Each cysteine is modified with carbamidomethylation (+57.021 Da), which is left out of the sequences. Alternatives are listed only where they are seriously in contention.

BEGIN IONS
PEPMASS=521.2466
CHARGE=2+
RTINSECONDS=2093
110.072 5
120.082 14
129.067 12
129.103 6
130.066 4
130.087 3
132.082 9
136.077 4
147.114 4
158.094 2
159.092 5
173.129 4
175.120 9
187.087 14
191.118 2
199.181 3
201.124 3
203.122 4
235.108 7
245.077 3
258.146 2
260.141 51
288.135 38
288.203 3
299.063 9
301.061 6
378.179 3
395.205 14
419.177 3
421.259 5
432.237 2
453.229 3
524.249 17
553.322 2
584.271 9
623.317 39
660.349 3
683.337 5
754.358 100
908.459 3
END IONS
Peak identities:
175.12 → y1 +R
395.21 → y3 +YG
524.25 → y4 +E
623.32 → y5 +V
754.36 → y6 +M
288.14 → b2 +TW
419.18 → b3 +M
158.09 → y1-NH3
378.18 → y3-NH3
260.14 → a2
136.08 → imm(Y)
159.09 → imm(W)
Top hit: TWMVEYGR - 0.99
Elemental formula: C47H68N12O13S | Calculated mass: 1040.4750 Da | Matched intensity: 66% | Protein: Sigma non-opioid intracellular receptor 1 (SIGMAR1, Q99720) | Order not fixed by the main ion series: T1-W2, Y6-G7

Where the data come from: The biological source of the sample is Homo sapiens. Fragmentation: HCD.